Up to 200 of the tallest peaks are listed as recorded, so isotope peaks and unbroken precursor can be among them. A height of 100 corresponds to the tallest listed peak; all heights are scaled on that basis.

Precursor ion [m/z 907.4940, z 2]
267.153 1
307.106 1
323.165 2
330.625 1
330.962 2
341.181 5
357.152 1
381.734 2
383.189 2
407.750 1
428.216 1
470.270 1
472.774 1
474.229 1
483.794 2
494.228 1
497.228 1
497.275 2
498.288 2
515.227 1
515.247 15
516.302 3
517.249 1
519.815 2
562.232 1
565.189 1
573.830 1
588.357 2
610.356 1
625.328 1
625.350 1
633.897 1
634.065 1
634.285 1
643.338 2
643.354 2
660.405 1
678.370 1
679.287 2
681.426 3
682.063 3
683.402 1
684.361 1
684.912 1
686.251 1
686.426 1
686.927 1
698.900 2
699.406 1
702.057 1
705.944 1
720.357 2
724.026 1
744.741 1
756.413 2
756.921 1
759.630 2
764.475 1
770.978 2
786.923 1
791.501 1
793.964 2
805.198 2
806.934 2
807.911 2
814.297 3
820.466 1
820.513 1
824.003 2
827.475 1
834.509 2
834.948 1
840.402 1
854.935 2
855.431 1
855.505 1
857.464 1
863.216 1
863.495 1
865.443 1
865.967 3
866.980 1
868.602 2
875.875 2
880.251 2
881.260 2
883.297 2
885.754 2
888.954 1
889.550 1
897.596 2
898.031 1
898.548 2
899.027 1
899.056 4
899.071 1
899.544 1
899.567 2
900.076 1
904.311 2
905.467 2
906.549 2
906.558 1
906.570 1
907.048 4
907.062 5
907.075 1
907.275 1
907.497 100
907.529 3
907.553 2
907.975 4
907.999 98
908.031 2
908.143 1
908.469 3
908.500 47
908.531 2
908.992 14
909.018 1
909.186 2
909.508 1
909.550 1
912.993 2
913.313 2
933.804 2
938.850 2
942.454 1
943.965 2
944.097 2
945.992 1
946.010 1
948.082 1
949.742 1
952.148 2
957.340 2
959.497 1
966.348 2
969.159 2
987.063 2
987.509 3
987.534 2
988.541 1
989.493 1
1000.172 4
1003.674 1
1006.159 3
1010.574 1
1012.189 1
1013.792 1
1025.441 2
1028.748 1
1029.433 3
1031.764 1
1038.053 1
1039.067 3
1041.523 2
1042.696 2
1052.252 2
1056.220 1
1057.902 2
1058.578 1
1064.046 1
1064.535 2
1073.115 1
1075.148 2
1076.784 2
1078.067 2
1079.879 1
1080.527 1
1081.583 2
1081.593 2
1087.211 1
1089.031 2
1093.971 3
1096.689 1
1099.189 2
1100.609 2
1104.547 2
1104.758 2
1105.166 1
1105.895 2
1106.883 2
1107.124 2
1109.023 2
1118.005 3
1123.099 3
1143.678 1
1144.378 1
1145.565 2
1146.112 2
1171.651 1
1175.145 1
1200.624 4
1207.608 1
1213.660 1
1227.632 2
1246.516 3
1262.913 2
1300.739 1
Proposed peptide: (ac)-ANLERTFIAIKPDGVQ
Match confidence: probable
Modifications: acetylation on the N-terminus | Chemical formula: C81H132N22O25 | Theoretical neutral mass: 1812.9734 Da | Bond coverage: 7 of 15 | Precursor neutral mass: 1812.973 Da
Peak identities:
ion	m/z
b3	341.18
y5-H2O	497.23
y5	515.25
y6-H2O	625.33
y6	643.34
b12^2	698.90
b12^2 isotope	699.41
y7	756.41
y14^2	793.96
y8	827.48
parent^2	907.50
b8	987.53
b8 isotope	988.54
b9-NH3	1041.52
b9	1058.58
b10	1171.65

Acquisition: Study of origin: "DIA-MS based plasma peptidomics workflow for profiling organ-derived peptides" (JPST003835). The material is from Mus musculus. Sample details: material: kidney; extract: endogenous peptide extract. Protease: none. MS used: timsTOF HT.